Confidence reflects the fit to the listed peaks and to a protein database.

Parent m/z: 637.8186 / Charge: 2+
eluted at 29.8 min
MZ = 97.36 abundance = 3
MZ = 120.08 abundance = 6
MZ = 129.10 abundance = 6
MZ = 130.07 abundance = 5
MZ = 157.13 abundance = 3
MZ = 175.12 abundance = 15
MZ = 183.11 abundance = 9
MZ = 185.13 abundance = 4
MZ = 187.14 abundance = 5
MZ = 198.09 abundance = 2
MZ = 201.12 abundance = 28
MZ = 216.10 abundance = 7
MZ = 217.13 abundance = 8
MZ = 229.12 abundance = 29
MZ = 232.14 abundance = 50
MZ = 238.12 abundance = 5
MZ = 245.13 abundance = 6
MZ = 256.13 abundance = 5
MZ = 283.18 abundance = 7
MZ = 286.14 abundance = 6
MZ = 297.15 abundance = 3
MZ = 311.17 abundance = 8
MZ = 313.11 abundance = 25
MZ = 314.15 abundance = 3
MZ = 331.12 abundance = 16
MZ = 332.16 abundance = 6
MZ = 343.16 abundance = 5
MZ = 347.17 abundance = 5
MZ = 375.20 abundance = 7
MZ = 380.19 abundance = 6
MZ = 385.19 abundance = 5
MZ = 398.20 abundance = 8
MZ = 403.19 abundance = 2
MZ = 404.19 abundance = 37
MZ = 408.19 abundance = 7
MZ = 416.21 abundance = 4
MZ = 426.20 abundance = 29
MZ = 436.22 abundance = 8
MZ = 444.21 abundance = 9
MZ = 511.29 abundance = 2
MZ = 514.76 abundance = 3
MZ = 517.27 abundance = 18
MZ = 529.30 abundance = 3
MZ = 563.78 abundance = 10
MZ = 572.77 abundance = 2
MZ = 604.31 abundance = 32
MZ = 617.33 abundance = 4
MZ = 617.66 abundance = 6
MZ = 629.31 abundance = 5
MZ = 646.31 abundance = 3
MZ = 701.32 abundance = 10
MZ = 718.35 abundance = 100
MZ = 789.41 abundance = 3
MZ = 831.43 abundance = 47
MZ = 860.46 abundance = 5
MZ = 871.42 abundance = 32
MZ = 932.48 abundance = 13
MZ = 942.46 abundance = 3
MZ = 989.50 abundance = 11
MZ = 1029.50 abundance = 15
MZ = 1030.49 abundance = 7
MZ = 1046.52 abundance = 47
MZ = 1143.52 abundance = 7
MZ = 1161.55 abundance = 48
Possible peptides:
1. IDGGTINSIGDGR	confident
Calculated monoisotopic mass: 1273.6262 Da; Matched intensity: 71%; Cleavages seen: 12 of 12; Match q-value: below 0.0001; Protein: Translation initiation factor 2 (Pden_1931, A1B3D0); Location: 1066-1078; Taxon: Paracoccus denitrificans; Order not fixed by the main ion series: none
Annotated peaks:
MZ = 97.36 abundance = 3 ion = ?
MZ = 120.08 abundance = 6 ion = ?
MZ = 129.10 abundance = 6 ion = ?
MZ = 130.07 abundance = 5 ion = ?
MZ = 157.13 abundance = 3 ion = ?
MZ = 175.12 abundance = 15 ion = y1
MZ = 183.11 abundance = 9 ion = ?
MZ = 185.13 abundance = 4 ion = ?
MZ = 187.14 abundance = 5 ion = ?
MZ = 198.09 abundance = 2 ion = internal-GGT-H2O
MZ = 201.12 abundance = 28 ion = a2
MZ = 216.10 abundance = 7 ion = internal-GGT
MZ = 217.13 abundance = 8 ion = ?
MZ = 229.12 abundance = 29 ion = b2
MZ = 232.14 abundance = 50 ion = y2
MZ = 238.12 abundance = 5 ion = ?
MZ = 245.13 abundance = 6 ion = ?
MZ = 256.13 abundance = 5 ion = ?
MZ = 283.18 abundance = 7 ion = ?
MZ = 286.14 abundance = 6 ion = b3
MZ = 297.15 abundance = 3 ion = ?
MZ = 311.17 abundance = 8 ion = ?
MZ = 313.11 abundance = 25 ion = ?
MZ = 314.15 abundance = 3 ion = ?
MZ = 331.12 abundance = 16 ion = internal-DGGT
MZ = 332.16 abundance = 6 ion = ?
MZ = 343.16 abundance = 5 ion = b4
MZ = 347.17 abundance = 5 ion = y3
MZ = 375.20 abundance = 7 ion = ?
MZ = 380.19 abundance = 6 ion = ?
MZ = 385.19 abundance = 5 ion = ?
MZ = 398.20 abundance = 8 ion = ?
MZ = 403.19 abundance = 2 ion = ?
MZ = 404.19 abundance = 37 ion = y4
MZ = 408.19 abundance = 7 ion = ?
MZ = 416.21 abundance = 4 ion = a5
MZ = 426.20 abundance = 29 ion = b5-H2O
MZ = 436.22 abundance = 8 ion = ?
MZ = 444.21 abundance = 9 ion = b5
MZ = 511.29 abundance = 2 ion = ?
MZ = 514.76 abundance = 3 ion = y11-H2O++
MZ = 517.27 abundance = 18 ion = y5
MZ = 529.30 abundance = 3 ion = ?
MZ = 563.78 abundance = 10 ion = ?
MZ = 572.77 abundance = 2 ion = y12-NH3++
MZ = 604.31 abundance = 32 ion = y6
MZ = 617.33 abundance = 4 ion = ?
MZ = 617.66 abundance = 6 ion = ?
MZ = 629.31 abundance = 5 ion = prec-NH3++
MZ = 646.31 abundance = 3 ion = ?
MZ = 701.32 abundance = 10 ion = y7-NH3
MZ = 718.35 abundance = 100 ion = y7
MZ = 789.41 abundance = 3 ion = ?
MZ = 831.43 abundance = 47 ion = y8
MZ = 860.46 abundance = 5 ion = ?
MZ = 871.42 abundance = 32 ion = ?
MZ = 932.48 abundance = 13 ion = y9
MZ = 942.46 abundance = 3 ion = ?
MZ = 989.50 abundance = 11 ion = y10
MZ = 1029.50 abundance = 15 ion = y11-NH3
MZ = 1030.49 abundance = 7 ion = ?
MZ = 1046.52 abundance = 47 ion = y11
MZ = 1143.52 abundance = 7 ion = ?
MZ = 1161.55 abundance = 48 ion = y12

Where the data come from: Taxon: Paracoccus denitrificans SD1. Cell pellets lysed in detergent with heat and sonication, reduced (TCEP), alkylated (iodoacetamide), SP3 cleanup and tryptic digest, C18 desalting; nanoLC C18 reversed-phase, Orbitrap, data-independent acquisition. Sample conditions: material: cells. The sample was digested using trypsin. For these measurements the instrument was Orbitrap Exploris 480 and fragmentation was done by HCD.